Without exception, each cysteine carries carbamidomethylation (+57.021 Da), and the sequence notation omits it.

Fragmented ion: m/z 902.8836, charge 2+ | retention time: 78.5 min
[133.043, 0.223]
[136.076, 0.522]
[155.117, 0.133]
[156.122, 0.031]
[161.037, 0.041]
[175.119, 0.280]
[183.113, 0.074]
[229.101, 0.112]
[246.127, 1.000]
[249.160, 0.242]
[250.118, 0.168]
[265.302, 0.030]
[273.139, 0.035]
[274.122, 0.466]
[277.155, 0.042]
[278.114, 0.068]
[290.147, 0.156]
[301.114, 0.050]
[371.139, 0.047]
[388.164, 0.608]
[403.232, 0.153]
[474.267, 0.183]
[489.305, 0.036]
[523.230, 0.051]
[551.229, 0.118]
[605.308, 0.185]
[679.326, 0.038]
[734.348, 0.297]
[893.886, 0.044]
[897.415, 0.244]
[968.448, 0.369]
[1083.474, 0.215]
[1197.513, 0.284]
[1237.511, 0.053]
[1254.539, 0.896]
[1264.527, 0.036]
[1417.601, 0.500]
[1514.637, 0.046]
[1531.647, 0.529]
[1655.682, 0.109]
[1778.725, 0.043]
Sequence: CLNYGNDAYEMALDR, 99%
PTMs: only the fixed ones
Formula: C75H113N21O27S2
Monoisotopic mass: 1803.7556 Da
Error: -1.6 ppm
Intensity explained: 88%
Backbone bonds with an ion: 13 of 14
Ion assignments: y1 = 175.12 | y2 = 290.15 | y3 = 403.23 | y4 = 474.27 | y5 = 605.31 | y6 = 734.35 | y7 = 897.42 | y8 = 968.45 | y9 = 1083.47 | y10 = 1197.51 | y11 = 1254.54 | y12 = 1417.60 | y13 = 1531.65 | b2 = 274.12 | b3 = 388.16 | b4 = 551.23 | y11-NH3 = 1237.51 | b3-NH3 = 371.14 | a1 = 133.04 | a2 = 246.13 | a4 = 523.23 | p-H2O 2+ = 893.89 | int(NY-CO) = 250.12 | int(NY) = 278.11 | int(NDA) = 301.11 | imm Y = 136.08

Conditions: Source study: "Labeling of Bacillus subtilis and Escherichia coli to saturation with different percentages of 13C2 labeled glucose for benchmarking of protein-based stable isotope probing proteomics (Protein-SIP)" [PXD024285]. Species listed for the study: Escherichia coli and Bacillus subtilis subsp. subtilis 6051-HGW. The sample: strain: ATCC 6051; material: cells; medium: Bacillus minimal medium with glucose; treatment: glucose-2-13C labeling; dose: 0% 13C2 glucose (natural abundance). Digestion enzyme: trypsin. Measured on Q Exactive Plus (HCD).